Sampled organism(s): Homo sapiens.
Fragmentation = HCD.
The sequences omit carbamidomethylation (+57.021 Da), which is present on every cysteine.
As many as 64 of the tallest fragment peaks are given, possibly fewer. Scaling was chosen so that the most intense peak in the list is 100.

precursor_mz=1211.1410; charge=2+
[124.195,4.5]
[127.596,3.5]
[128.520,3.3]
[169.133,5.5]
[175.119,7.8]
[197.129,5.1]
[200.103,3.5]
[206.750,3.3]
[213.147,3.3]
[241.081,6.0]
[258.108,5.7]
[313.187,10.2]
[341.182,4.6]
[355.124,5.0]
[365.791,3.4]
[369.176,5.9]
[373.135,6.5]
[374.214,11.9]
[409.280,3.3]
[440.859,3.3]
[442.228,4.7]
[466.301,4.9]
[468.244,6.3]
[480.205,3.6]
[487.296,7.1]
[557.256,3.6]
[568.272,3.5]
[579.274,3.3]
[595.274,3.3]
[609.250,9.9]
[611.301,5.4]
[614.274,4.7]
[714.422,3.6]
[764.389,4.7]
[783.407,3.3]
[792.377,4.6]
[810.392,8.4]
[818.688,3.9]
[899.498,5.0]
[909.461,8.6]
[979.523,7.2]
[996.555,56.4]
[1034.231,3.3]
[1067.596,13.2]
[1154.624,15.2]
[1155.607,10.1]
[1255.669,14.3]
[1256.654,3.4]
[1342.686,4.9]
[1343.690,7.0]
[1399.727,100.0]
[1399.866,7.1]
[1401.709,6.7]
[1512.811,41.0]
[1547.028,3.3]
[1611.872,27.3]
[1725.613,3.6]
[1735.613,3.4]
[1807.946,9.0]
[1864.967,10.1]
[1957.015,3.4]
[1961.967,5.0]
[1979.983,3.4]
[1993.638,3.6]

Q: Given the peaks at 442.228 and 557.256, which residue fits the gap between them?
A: A gap of 115.028 fits aspartate (D), residue mass 115.027.

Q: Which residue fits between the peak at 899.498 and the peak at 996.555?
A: The residue mass of proline (P) is 97.053, which matches the gap of 97.057.

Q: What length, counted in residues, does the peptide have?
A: 25 residues.

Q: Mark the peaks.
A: y(1)+ +R at 175.119, y(3)+ +AQ at 374.214, y(4)+ +L at 487.296, y(7)+ +GGI at 714.422, y(9)+ +GQ at 899.498, y(10)+ +P at 996.555, y(11)+ +A at 1067.596, y(12)+ +S at 1154.624, y(13)+ +T at 1255.669, y(14)+ +S at 1342.686, y(15)+ +G at 1399.727, y(16)+ +I at 1512.811, y(17)+ +V at 1611.872, b(3)+ +LAQ at 313.187, b(4)+ +E at 442.228, b(5)+ +D at 557.256, b(6)+ +G at 614.274, b(8)+ +PV at 810.392, b(9)+ +V at 909.461, y(10)-NH3+ at 979.523, b(8)-H2O+ at 792.377, internal PV-CO at 169.133, internal PV at 197.129, internal AQ at 200.103, internal QE at 258.108, internal QED-H2O at 355.124, internal DGPV at 369.176, internal QED at 373.135, internal PVVI at 409.280, internal PVVIG at 466.301, y(14)+ 13C at 1343.690

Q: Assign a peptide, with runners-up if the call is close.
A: LAQEDGPVVIGSTSAPGQGGILAQR - secure

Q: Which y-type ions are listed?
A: y1, y3, y4, y7, y9, y10, y11, y12, y13, y14, y15, y16 and y17.